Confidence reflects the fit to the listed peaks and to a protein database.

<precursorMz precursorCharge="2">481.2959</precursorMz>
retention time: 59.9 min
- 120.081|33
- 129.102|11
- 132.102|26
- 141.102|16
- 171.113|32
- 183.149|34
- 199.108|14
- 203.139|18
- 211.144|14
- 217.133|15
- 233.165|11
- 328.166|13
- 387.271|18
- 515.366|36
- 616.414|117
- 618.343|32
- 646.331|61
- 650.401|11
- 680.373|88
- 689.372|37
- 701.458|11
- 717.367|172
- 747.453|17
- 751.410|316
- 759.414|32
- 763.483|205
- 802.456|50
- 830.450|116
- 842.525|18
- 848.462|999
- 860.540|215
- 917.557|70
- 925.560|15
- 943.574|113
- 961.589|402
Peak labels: {"132.102": "y1", "387.271": "y3", "515.366": "y4", "616.414": "y5", "763.483": "y6", "860.540": "y7", "199.108": "b2", "842.525": "y7-18", "328.166": "b3-18", "171.113": "a2", "961.589": "prec", "120.081": "Imm-F"}
Peptide candidates:
  TPFTKVRL, 0.99
Mods: none
Molecular formula: C45H76N12O11
Mass error: +1.7 ppm
Intensity explained: 33%
Cleavages seen: 6 of 7
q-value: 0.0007
Source protein: Macrophage scavenger receptor types I and II (MSR1, P21757)
Protein positions: 345-352
Neutral mass: 960.577 Da
Order not shown by the fragments: V6-R7
Another precursor seems to contribute: LPATRGYAL [z=2] - y2 203.139, b2 211.144, y6 680.373, y7 751.410, b7 759.414, b8 830.450, y8 848.462

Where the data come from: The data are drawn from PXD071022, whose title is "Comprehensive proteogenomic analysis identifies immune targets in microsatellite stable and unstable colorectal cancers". Taxon: Homo sapiens. Sample details: material: primary tumor tissue (colon); clinical group: colorectal signet ring cell carcinoma; extract: HLA class I peptides (W6/32 immunoprecipitation). Digestion enzyme: none used. Instrument = Orbitrap Ascend.